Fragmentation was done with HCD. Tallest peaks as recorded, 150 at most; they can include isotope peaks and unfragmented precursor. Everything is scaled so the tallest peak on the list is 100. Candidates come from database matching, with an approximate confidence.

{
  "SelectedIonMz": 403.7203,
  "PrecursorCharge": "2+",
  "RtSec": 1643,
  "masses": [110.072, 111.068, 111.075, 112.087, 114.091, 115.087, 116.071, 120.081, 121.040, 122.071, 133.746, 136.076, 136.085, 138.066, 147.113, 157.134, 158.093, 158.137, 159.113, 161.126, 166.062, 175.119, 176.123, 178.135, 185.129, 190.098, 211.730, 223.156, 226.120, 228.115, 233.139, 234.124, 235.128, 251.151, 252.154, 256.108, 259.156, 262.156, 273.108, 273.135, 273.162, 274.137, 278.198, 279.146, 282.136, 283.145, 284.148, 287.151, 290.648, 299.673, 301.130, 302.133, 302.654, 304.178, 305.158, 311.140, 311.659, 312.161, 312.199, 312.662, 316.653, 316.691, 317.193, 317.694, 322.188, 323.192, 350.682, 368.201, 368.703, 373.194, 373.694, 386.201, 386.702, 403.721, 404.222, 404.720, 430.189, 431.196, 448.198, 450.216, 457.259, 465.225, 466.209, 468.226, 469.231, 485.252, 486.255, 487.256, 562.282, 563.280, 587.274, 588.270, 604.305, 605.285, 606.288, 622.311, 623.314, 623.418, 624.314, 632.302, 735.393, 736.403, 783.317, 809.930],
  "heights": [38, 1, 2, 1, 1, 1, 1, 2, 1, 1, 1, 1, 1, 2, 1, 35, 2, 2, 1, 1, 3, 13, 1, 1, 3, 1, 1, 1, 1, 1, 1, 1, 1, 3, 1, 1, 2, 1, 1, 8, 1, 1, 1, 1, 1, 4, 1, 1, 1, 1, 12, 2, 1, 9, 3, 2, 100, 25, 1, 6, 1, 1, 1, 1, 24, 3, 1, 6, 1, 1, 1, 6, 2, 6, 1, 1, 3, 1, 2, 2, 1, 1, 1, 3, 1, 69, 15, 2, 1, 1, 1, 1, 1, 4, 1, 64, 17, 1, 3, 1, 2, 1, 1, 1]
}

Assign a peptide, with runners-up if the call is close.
{"AIHYFR": "near certain, 98%"}

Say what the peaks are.
175.119 y1 +R, 622.311 y4 +HYF, 311.659 y4++, 735.393 y5 +I, 368.201 y5++, 185.129 b2 +AI, 322.188 b3 +H, 485.252 b4 +Y, 158.093 y1-NH3, 305.158 y2-NH3, 468.226 y3-NH3, 604.305 y4-H2O, 605.285 y4-NH3, 304.178 b3-H2O, 234.124 b4-H2O++, 157.134 a2, 457.259 a4, 403.721 p++, 223.156 internal IH-CO, 251.151 internal IH, 273.135 internal HY-CO, 283.145 internal YF-CO, 301.130 internal HY, 311.140 internal YF, 448.198 internal HYF, 110.072 immonium H, 112.087 immonium R-NH3, 120.081 immonium F, 136.076 immonium Y, 111.075 immonium H isotope, 158.137 a2 isotope, 176.123 y1 isotope, 252.154 internal IH isotope, 274.137 internal HY-CO isotope, 284.148 internal YF-CO isotope, 302.133 internal HY isotope, 312.161 y4++ isotope, 312.662 y4++ 2nd isotope, 323.192 b3 isotope, 368.703 y5++ isotope, 404.222 p++ isotope, 404.720 p++ 2nd isotope, 469.231 y3-NH3 isotope, 486.255 b4 isotope, 487.256 b4 2nd isotope, 606.288 y4-NH3 isotope, 623.314 y4 isotope, 624.314 y4 2nd isotope, 736.403 y5 isotope

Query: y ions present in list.
y1, y4 and y5.

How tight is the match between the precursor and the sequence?
The error is +3.1 ppm, given a calculated m/z of 403.7190.

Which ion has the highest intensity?
m/z 311.659 = y4++; the last 4 residues (HYFR), charge 2+.

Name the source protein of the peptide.
Cadherin-23 (CDH23, Q9H251), residues 2887 to 2892; number of other genes with the same peptide: 1.